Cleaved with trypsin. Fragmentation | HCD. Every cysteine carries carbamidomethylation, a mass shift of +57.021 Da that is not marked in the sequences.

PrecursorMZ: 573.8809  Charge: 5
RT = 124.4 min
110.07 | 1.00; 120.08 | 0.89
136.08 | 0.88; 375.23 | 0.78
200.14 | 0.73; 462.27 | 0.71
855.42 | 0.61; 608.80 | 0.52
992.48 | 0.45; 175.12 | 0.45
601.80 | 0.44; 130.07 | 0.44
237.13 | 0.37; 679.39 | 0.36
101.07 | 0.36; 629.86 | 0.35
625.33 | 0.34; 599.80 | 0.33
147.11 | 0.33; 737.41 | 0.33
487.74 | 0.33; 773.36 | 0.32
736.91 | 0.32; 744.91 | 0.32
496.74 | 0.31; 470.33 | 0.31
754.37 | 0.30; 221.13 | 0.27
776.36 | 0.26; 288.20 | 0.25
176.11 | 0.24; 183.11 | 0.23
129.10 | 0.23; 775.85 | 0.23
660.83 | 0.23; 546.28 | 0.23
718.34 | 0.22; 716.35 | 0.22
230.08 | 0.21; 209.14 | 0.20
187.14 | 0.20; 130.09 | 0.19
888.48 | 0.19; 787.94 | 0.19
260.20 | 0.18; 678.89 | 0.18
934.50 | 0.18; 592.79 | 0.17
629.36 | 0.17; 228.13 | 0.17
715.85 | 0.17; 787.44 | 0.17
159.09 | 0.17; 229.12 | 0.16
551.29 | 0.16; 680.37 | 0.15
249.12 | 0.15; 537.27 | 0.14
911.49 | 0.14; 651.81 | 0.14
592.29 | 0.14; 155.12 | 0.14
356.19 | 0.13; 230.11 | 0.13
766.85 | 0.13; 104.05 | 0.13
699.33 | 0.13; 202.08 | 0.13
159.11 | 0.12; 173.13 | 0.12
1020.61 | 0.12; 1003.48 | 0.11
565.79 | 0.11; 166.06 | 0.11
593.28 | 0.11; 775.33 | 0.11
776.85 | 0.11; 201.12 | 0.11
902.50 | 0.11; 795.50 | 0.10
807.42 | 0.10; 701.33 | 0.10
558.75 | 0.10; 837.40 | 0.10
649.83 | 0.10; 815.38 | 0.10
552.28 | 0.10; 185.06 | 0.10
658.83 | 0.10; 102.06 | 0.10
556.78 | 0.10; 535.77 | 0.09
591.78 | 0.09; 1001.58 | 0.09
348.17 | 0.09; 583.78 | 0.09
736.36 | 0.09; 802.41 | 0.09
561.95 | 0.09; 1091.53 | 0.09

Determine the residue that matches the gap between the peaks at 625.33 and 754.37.
Delta = 129.04; match: glutamate (E) (residue mass 129.04).

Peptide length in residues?
Residues: 23.

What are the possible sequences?
1. NLQFHRFWSVDDTQVHTEYSSLR	secure, 99%

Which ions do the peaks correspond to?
{"y1+": 175.12, "y2+": 288.20, "y3+": 375.23, "y4+": 462.27, "y5+": 625.33, "y6+": 754.37, "y7+": 855.42, "y8+": 992.48, "y8++": 496.74, "y9++": 546.28, "y11++": 660.83, "y12++": 718.34, "y13++": 775.85, "y20+++": 837.40, "b2+": 228.13, "b3+": 356.19, "b9++": 608.80, "b11++": 715.85, "b12++": 773.36, "y6-H2O+": 736.36, "y8-H2O++": 487.74, "y9-H2O++": 537.27, "y10-NH3++": 601.80, "y13-H2O++": 766.85, "b8-NH3++": 556.78, "b9-H2O++": 599.80, "b10-NH3++": 649.83, "b13-NH3++": 815.38, "a2+": 200.14, "SL-CO internal": 173.13, "SL-H2O internal": 183.11, "SL internal": 201.12, "VH-CO internal": 209.14, "TQ internal": 230.11, "VH internal": 237.13, "Q immonium": 101.07, "E immonium": 102.06, "H immonium": 110.07, "F immonium": 120.08, "Y immonium": 136.08, "W immonium": 159.09, "b11++ isotope": 716.35, "y13++ isotope": 776.36}